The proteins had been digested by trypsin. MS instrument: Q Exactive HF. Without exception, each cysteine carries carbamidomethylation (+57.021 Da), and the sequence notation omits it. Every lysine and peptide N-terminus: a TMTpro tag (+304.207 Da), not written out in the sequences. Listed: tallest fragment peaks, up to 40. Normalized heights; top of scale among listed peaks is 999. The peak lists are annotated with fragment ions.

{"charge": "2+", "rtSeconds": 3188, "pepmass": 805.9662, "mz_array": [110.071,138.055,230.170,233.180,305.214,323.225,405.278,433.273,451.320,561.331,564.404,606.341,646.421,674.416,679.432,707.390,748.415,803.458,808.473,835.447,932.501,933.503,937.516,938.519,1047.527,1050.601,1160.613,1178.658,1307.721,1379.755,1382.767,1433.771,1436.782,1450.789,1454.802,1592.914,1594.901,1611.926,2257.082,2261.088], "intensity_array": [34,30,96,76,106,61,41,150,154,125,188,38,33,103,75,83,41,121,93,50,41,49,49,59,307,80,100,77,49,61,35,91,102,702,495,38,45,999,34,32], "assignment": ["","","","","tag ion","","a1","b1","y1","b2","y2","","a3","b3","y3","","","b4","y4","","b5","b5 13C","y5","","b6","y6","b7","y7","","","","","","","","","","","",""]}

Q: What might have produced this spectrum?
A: QQLEEDLK [99%]

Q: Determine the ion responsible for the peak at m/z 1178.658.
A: It is y7 at m/z 1178.658: the last 7 residues (QLEEDLK), charge 1+.

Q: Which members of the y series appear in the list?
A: y1, y2, y3, y4, y5, y6 and y7.